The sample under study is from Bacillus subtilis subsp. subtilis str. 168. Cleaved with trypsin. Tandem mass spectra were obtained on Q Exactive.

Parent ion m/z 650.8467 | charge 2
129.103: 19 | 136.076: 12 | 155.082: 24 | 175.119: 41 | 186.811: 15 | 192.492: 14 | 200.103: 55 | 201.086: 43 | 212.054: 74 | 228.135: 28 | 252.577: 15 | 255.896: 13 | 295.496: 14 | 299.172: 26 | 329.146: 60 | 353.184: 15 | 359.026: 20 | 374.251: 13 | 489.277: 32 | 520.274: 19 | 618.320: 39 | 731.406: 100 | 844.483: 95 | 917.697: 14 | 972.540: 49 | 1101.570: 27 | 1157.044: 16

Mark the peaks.
175.119: y1 +R, 374.251: y3 +AK, 489.277: y4 +D, 618.320: y5 +E, 731.406: y6 +L, 844.483: y7 +I, 972.540: y8 +Q, 200.103: b3 +GAA, 329.146: b4 +E, 201.086: internal-AE

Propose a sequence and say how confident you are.
GAAEQILEDAKR, 99%

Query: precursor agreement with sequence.
The error is +0.4 ppm, given a calculated m/z of 650.8464.

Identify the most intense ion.
What appears at m/z 731.406 is y6, namely the last 6 residues (LEDAKR), charge 1+.

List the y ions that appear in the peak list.
y1, y3, y4, y5, y6, y7 and y8.